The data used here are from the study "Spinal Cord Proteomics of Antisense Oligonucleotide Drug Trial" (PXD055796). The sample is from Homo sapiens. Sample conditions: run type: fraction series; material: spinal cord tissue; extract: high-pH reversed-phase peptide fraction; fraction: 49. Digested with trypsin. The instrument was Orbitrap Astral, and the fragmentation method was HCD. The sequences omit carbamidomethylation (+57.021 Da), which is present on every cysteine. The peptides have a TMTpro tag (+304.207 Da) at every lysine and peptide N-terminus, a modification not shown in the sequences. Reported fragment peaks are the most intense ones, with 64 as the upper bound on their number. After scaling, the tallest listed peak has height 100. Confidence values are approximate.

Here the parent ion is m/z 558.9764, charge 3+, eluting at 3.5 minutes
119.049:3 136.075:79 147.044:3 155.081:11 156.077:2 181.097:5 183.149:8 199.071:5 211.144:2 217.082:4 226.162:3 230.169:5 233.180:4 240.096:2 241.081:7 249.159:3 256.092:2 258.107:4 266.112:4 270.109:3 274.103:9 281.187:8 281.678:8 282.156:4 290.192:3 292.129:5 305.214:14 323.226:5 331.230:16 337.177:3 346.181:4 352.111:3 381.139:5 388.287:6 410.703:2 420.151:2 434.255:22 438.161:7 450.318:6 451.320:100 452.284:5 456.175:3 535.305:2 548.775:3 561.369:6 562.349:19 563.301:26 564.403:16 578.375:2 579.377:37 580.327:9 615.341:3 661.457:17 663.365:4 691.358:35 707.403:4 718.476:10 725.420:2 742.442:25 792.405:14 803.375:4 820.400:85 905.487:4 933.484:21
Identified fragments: 451.320 (y1); 226.162 (y1++); 579.377 (y2); 290.192 (y2++); 742.442 (y3); 434.255 (b1); 563.301 (b2); 691.358 (b3); 820.400 (b4); 933.484 (b5); 561.369 (y2-H2O); 562.349 (y2-NH3); 281.678 (y2-NH3++); 725.420 (y3-NH3); 803.375 (b4-NH3); 535.305 (a2); 663.365 (a3); 792.405 (a4); 905.487 (a5); 240.096 (int(EQ-H2O)); 258.107 (int(EQ)); 292.129 (int(YQ)); 136.075 (Y immonium); 305.214 (tag ion)
Call: EEQELYQK
Certainty: almost certain
Modifications: only the fixed ones
Chemical formula: C62[13C]14H121N13[15N]4O24
Calculated monoisotopic mass: 1673.9121 Da
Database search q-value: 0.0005
Residues the ladder does not order: none